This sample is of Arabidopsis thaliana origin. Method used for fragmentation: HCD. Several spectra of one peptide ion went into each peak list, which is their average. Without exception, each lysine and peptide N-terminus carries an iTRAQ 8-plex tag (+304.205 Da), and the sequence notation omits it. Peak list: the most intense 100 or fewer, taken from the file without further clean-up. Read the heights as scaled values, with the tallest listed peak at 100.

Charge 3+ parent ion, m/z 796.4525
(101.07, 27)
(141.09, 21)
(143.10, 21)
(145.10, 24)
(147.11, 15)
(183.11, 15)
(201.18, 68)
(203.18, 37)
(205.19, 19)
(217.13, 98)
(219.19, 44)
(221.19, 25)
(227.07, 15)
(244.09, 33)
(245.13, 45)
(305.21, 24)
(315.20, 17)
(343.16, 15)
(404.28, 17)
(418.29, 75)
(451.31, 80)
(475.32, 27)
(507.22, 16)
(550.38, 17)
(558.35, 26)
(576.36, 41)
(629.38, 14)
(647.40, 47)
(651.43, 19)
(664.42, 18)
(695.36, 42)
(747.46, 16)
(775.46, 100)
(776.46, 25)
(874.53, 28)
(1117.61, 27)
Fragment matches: 101.07 imm Q, 217.13 internal PF-CO, 244.09 internal QD, 245.13 internal PF, 305.21 whole tag, 343.16 internal VQD, 418.29 b1, 451.31 y1, 475.32 b2, 507.22 internal PFFD, 550.38 y2, 558.35 b3-H2O, 576.36 b3, 629.38 b4-H2O, 647.40 b4, 651.43 y3, 747.46 a5, 775.46 b5, 776.46 b5+i, 874.53 b6, 1117.61 b8
Top candidate: LGTAQVQDLPFFDTVK (confidence 99%)
PTMs: only the fixed ones; Chemical formula: C96[13C]14H175N25[15N]2O31; Monoisotopic mass: 2386.3358 Da; Share of listed intensity explained: 67%; Bonds covered: 10 of 15; Protein match: Glycine dehydrogenase (decarboxylating) 2, mitochondrial (GLDP2, O80988); Residues: 451-466